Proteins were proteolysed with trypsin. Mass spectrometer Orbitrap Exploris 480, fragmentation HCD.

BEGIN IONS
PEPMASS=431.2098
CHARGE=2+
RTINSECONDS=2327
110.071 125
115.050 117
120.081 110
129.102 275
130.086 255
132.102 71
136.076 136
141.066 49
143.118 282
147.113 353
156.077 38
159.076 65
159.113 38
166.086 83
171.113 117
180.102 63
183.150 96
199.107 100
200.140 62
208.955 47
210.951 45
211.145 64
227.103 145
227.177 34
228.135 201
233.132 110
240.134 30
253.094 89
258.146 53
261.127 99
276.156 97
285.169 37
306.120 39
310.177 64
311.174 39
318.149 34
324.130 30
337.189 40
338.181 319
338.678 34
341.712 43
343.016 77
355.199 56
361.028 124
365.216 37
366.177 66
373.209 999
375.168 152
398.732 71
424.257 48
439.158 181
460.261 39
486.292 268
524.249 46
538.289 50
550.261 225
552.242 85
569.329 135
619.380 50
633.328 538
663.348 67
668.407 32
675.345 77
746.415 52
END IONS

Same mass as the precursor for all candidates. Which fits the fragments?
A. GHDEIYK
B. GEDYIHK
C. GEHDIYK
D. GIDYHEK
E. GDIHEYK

C, peptide GEHDIYK. b and y ions that find a matching peak: 4 for A, 3 for B, 8 for C, 3 for D and 3 for E.

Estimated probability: 95%
Peak identities:
imm. H: 110.071
y1-H2O: 129.102
y1-NH3: 130.086
imm. Y: 136.076
y1: 147.113
a2: 159.076
b3-H2O: 306.120
y2: 310.177
b3: 324.130
y5^2: 338.181
int HDI: 366.177
b4: 439.158
a5: 524.249
y4: 538.289
b5: 552.242
y5: 675.345